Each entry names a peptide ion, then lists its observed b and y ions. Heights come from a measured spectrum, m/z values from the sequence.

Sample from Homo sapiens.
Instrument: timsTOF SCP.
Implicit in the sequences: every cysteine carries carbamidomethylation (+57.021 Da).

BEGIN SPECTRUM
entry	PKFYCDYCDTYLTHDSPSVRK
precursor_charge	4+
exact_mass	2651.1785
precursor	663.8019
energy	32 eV
mass  Height  Annotation
226.155  13  b2
293.687  23  y5++
303.214  7  y2
348.662  43  b5++
373.223  22  b3
402.282  17  y3
406.176  37  b6++
463.246  31  y8++
487.707  27  b7++
489.314  9  y4
513.770  32  y9++
536.287  12  b4
567.723  17  b8++
570.312  51  y10++
586.367  46  y5
625.236  23  b9++
651.844  100  y11++
673.399  76  y6
675.760  20  b10++
696.317  8  b5
702.367  42  y12++
757.292  22  b11++
759.881  80  y13++
788.426  62  y7
811.344  41  b6
839.896  36  y14++
864.358  13  b13++
921.428  24  y15++
925.485  32  y8
974.408  19  b7
978.941  16  y16++
1026.533  20  y9
1058.957  13  y17++
1139.617  14  y10
END SPECTRUM

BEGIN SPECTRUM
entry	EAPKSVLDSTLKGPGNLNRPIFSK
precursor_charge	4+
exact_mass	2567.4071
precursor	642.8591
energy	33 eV
mass  Height  Annotation
234.145  7  y2
298.140  38  b3
381.213  53  y3
513.267  54  b5
571.309  100  b11++
591.350  7  y5
621.851  43  y11++
650.362  69  y12++
714.410  46  y13++
747.451  44  y6
770.952  30  y14++
840.446  20  b8
861.494  40  y7
922.505  43  y17++
979.047  73  y18++
1028.526  31  b10
1072.097  64  y20++
1141.610  23  b11
END SPECTRUM

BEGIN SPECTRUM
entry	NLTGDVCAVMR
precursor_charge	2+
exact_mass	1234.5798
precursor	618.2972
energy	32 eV
mass  Height  Annotation
228.134  43  b2
306.159  57  y2
329.182  53  b3
405.228  36  y3
476.265  52  y4
501.230  50  b5
600.299  67  b6
636.296  69  y5
735.364  66  y6
850.391  40  y7
907.412  100  y8
930.435  29  b9
1008.460  51  y9
END SPECTRUM

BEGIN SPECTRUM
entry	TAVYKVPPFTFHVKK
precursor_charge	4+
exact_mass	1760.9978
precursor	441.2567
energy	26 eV
mass  Height  Annotation
272.160  79  b3
511.335  37  y4
550.816  68  y9++
563.319  100  b5
658.404  26  y5
759.451  62  y6
906.520  42  y7
1003.572  33  y8
1100.625  13  y9
END SPECTRUM

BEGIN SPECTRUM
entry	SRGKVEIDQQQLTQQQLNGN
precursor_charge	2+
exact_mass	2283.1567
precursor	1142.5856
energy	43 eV
mass  Height  Annotation
528.325  70  b5
657.368  61  b6
673.326  61  y6
770.452  28  b7
902.433  43  y8
1141.596  96  b10
1143.575  100  y10
END SPECTRUM

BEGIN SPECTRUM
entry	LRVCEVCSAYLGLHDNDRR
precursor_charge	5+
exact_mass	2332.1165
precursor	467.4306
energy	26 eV
mass  Height  Annotation
270.192  27  b2
329.671  39  b5++
331.220  29  y2
338.162  10  y5++
369.261  46  b3
379.205  32  b6++
406.692  24  y6++
463.234  25  y7++
491.744  100  y8++
529.292  33  b4
548.286  34  y9++
560.290  19  y4
629.818  12  y10++
658.334  28  b5
665.337  39  y11++
675.317  32  y5
708.853  30  y12++
757.403  9  b6
788.868  42  y13++
END SPECTRUM

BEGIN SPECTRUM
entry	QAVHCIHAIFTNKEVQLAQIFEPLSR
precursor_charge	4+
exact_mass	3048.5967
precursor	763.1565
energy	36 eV
mass  Height  Annotation
262.151  73  y2
299.171  64  b3
301.169  42  y5++
374.703  46  y6++
423.706  70  b7++
436.230  24  b4
459.224  63  b8++
472.288  100  y4
515.766  67  b9++
587.335  53  y10++
589.300  45  b10++
601.330  47  y5
651.364  20  y11++
696.846  49  b12++
709.345  39  b6
748.399  82  y6
765.420  18  y13++
825.414  38  b14++
829.467  20  y14++
846.404  51  b7
861.483  39  y7
874.949  45  b15++
886.489  38  y15++
937.013  53  y16++
989.541  41  y8
1030.525  50  b9
1031.039  53  b18++
1060.579  14  y9
1173.663  8  y10
END SPECTRUM

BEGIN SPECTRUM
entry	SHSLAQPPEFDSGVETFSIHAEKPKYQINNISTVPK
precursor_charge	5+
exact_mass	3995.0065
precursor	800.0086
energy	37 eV
mass  Height  Annotation
225.098  27  b2
244.166  21  y2
266.160  28  y5++
312.130  100  b3
361.185  41  b7++
425.214  34  b4
496.251  90  b5
531.314  27  y5
547.767  66  b10++
624.310  26  b6
648.796  27  b12++
677.307  28  b13++
721.363  23  b7
726.841  26  b14++
915.510  24  y16++
947.458  24  b9
958.937  39  b18++
984.039  15  y17++
985.568  24  y9
END SPECTRUM

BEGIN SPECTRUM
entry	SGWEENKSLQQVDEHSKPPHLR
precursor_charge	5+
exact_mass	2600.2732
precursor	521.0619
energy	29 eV
mass  Height  Annotation
288.203  84  y2
425.262  65  y3
486.280  48  y8++
516.243  84  b9++
522.315  45  y4
550.802  23  y9++
589.225  65  b5
608.315  100  y10++
619.367  49  y5
657.849  65  y11++
693.836  74  b12++
721.879  44  y12++
747.462  40  y6
751.350  44  b13++
785.908  38  y13++
831.363  57  b7
834.494  54  y7
884.400  9  b15++
END SPECTRUM

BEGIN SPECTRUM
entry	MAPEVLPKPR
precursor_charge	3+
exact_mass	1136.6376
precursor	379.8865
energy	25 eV
mass  Height  Annotation
272.172  100  y2
468.287  60  y8++
497.319  48  y4
610.404  51  y5
709.472  35  y6
838.515  36  y7
END SPECTRUM

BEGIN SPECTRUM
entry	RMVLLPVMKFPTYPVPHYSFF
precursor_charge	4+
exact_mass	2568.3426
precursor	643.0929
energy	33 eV
mass  Height  Annotation
355.723  89  b6++
500.301  66  b4
613.385  100  b5
700.309  57  y5
797.362  90  y6
940.547  14  b8
END SPECTRUM

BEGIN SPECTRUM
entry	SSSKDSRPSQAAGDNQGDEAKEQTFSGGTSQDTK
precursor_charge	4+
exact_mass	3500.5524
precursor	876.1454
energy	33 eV
mass  Height  Annotation
248.160  83  y2
363.187  86  y3
505.225  72  b5
601.792  100  b12++
679.326  34  y6
792.879  46  y15++
793.369  53  y8
808.867  93  b16++
857.400  59  y16++
880.401  47  y9
END SPECTRUM